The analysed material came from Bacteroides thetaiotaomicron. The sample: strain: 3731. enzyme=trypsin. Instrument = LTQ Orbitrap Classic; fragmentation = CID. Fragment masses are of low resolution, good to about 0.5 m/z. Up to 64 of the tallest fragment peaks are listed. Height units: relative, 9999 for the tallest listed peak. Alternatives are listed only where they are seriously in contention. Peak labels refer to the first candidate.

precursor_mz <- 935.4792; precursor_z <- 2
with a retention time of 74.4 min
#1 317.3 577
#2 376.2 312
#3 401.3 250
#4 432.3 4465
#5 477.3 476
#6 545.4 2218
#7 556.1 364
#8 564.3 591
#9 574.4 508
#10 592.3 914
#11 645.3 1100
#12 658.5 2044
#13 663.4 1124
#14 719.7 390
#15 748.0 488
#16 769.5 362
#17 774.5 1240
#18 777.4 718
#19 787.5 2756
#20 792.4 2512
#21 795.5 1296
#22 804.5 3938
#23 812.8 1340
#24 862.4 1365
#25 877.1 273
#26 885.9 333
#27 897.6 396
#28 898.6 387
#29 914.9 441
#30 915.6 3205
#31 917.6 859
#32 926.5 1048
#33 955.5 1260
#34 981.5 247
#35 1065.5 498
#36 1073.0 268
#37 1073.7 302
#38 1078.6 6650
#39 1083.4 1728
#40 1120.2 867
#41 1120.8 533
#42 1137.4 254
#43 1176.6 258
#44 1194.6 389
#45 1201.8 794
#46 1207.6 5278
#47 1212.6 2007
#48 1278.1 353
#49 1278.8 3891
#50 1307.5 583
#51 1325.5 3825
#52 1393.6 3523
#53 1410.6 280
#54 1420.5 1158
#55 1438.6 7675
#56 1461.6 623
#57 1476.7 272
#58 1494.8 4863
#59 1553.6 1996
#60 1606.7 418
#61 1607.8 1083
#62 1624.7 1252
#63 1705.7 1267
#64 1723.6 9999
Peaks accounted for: y3+ +AVK at 317.3; y4+ +D at 432.3; y5+ +I at 545.4; y6+ +L at 658.5; y7+ +E at 787.5; y8+ +Q at 915.6; y9+ +Y at 1078.6; y10+ +E at 1207.6; y11+ +A at 1278.8; y12+ +D at 1393.6; y13+ +T at 1494.8; y13++ at 748.0; y14+ +L at 1607.8; y14++ at 804.5; y15++ +Y at 885.9; b3+ +VYL at 376.2; b4+ +T at 477.3; b5+ +D at 592.3; b6+ +A at 663.4; b7+ +E at 792.4; b8+ +Y at 955.5; b9+ +Q at 1083.4; b10+ +E at 1212.6; b11+ +L at 1325.5; b12+ +I at 1438.6; b13+ +D at 1553.6; b14+ +A at 1624.7; b15+ +V at 1723.6; y7-H2O+ at 769.5; y8-H2O+ at 897.6; y13-H2O+ at 1476.7; y14-H2O++ at 795.5; y15-H2O++ at 877.1; b5-H2O+ at 574.4; b6-H2O+ at 645.3; b7-H2O+ at 774.5; b9-H2O+ at 1065.5; b10-H2O+ at 1194.6; b11-H2O+ at 1307.5; b12-H2O+ at 1420.5; b14-H2O+ at 1606.7; b15-H2O+ at 1705.7; a5+ at 564.3; parent-H2O++ at 926.5
Candidates, best first:
#1 VYLTDAEYQELIDAVK - near certain
PTMs: none
Molecular formula: C85H132N18O29
Calculated mass: 1868.9408 Da
Precursor error: +1.6 ppm
Share of listed intensity explained: 89%
Stretches of unproven order: none